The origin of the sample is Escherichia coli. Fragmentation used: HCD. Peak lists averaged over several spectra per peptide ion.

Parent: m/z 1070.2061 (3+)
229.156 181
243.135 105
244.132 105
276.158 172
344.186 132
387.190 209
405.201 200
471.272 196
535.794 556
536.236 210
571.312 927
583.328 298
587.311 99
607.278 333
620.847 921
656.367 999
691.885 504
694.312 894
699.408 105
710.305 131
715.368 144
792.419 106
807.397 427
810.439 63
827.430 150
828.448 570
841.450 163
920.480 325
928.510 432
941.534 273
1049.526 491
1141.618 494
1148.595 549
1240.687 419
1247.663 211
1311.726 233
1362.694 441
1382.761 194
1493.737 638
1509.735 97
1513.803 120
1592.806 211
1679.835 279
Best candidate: (ac)-SITKDQIIEAVAAM(ox)SVMDVVELISAMEEK
ID confidence: highly likely
Modifications: acetylation on the N-terminus and oxidation on M14
Explained intensity: 86%
Source protein: Large ribosomal subunit protein bL12 (rplL, P0A7K2)
Position in protein: 2-30
Residues the ladder does not order: S1-I2, K4-D5, A25-M26, E28-K29
Peak annotations: 276.158 (y2) | 405.201 (y3) | 607.278 (y5) | 694.312 (y6) | 807.397 (y7) | 920.480 (y8) | 1049.526 (y9) | 1148.595 (y10) | 1247.663 (y11) | 1362.694 (y12) | 1493.737 (y13) | 1592.806 (y14) | 1679.835 (y15) | 243.135 (b2) | 344.186 (b3) | 587.311 (b5) | 715.368 (b6) | 828.448 (b7) | 941.534 (b8) | 471.272 (b8^2+) | 535.794 (b9^2+) | 1141.618 (b10) | 571.312 (b10^2+) | 1240.687 (b11) | 620.847 (b11^2+) | 1311.726 (b12) | 656.367 (b12^2+) | 1382.761 (b13) | 691.885 (b13^2+) | 387.190 (y3-H2O) | 810.439 (b7-H2O) | 244.132 (int(KD))